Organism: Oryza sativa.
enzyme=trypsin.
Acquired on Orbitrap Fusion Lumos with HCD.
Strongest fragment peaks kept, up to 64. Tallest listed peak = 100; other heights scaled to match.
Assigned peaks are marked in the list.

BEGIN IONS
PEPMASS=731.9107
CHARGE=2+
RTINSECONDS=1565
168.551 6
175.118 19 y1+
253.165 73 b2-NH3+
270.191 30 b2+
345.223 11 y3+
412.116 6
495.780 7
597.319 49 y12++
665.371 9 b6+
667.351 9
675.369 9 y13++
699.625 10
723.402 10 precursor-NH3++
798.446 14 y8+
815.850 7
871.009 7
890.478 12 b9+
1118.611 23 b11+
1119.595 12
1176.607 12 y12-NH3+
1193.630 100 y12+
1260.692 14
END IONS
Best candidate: LRPPSNPAGVEVAR (90%)
Chemical formula: C63H107N21O19; Precursor mass error: +1.1 ppm; Protein match: Os06g0132100 protein (134P10.3, Q9SNM0); Protein positions: 117-130